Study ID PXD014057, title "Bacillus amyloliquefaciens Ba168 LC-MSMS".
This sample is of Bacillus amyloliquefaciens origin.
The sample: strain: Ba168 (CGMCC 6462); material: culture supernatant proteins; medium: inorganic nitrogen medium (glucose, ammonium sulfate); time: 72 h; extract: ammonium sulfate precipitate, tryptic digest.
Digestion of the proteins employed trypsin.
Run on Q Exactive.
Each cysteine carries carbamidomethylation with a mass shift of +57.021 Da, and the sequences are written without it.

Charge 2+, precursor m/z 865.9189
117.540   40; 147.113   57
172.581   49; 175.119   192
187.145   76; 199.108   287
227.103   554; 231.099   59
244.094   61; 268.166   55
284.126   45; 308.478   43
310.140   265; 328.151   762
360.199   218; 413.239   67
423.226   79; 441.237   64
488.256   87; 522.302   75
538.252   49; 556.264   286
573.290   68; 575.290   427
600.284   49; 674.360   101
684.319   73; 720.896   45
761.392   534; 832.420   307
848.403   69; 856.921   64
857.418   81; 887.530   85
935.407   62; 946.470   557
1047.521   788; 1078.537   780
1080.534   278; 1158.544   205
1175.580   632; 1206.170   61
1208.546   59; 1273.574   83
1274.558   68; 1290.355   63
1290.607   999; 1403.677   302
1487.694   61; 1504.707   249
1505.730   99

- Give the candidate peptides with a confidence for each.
  PETIDQTNASVSQGQR, 99%

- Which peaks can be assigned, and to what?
  175.119 (y1), 360.199 (y3), 488.256 (y4), 575.290 (y5), 674.360 (y6), 761.392 (y7), 832.420 (y8), 946.470 (y9), 1047.521 (y10), 1175.580 (y11), 1290.607 (y12), 1403.677 (y13), 227.103 (b2), 328.151 (b3), 441.237 (b4), 556.264 (b5), 684.319 (b6), 1158.544 (y11-NH3), 1273.574 (y12-NH3), 1487.694 (y14-NH3), 310.140 (b3-H2O), 423.226 (b4-H2O), 538.252 (b5-H2O), 199.108 (a2), 413.239 (a4), 856.921 (precursor-H2O++), 231.099 (internal ET), 244.094 (internal DQ), 857.418 (precursor-H2O++ isotope)

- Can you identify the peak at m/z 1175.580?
  The ion observed at m/z 1175.580 is y11. It represents the last 11 residues (QTNASVSQGQR), charge 1+.